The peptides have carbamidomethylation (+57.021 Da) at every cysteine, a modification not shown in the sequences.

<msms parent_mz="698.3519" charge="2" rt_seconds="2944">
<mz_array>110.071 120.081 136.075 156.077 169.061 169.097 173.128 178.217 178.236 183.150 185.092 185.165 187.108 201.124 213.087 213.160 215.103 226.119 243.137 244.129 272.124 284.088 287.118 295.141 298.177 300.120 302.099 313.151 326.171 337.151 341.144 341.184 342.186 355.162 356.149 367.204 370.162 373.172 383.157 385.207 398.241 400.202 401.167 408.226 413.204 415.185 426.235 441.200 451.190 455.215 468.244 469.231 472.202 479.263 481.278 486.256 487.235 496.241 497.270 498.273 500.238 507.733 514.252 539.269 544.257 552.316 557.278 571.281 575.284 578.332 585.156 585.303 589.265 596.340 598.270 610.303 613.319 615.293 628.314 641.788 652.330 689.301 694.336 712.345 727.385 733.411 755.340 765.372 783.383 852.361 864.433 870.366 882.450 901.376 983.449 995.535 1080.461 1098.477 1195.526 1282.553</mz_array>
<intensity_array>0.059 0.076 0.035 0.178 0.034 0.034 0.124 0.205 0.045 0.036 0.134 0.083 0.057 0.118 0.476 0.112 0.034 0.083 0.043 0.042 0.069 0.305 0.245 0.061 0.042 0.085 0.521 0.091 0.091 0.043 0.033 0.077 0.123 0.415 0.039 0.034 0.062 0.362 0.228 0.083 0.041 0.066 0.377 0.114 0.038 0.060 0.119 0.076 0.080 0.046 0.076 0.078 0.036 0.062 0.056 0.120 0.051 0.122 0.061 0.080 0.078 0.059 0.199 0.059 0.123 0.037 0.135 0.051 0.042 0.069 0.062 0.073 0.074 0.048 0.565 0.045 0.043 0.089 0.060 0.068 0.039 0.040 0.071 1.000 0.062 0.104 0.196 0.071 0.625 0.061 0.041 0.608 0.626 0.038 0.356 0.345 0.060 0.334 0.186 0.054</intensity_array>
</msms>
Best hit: EGDVIVAPAGSIMH
Reliability: near certain
Alternatives: nothing close
Modified residues: none
Share of listed intensity explained: 52%
Taxon: Hordeum vulgare
Order not fixed by the main ion series: E1-D3
Peak assignments: {"156.077": "y1", "287.118": "y2", "400.202": "y3", "487.235": "y4", "544.257": "y5", "615.293": "y6", "712.345": "y7", "783.383": "y8", "882.450": "y9", "995.535": "y10", "498.273": "y10²⁺", "302.099": "b3", "401.167": "b4", "514.252": "b5", "613.319": "b6", "694.336": "y7-H2O", "765.372": "y8-H2O", "864.433": "y9-H2O", "169.061": "b2-H2O", "284.088": "b3-H2O", "383.157": "b4-H2O", "496.241": "b5-H2O", "373.172": "a4", "486.256": "a5", "169.097": "internal AP", "173.128": "internal SI-CO", "185.165": "internal VI-CO", "187.108": "internal DV-CO", "201.124": "internal SI", "213.160": "internal VI", "215.103": "internal DV", "226.119": "internal PAG", "272.124": "internal GDV", "313.151": "internal PAGS", "385.207": "internal GDVI", "426.235": "internal PAGSI", "557.278": "internal PAGSIM", "110.071": "imm. H"}

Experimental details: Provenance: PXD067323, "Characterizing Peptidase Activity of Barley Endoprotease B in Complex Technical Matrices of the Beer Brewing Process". Species listed for the study: Hordeum vulgare subsp. vulgare and Komagataella phaffii. Protease treatment was omitted before the peptides were measured. The fragmentation method was HCD, and the measurements were made on Orbitrap Fusion Lumos.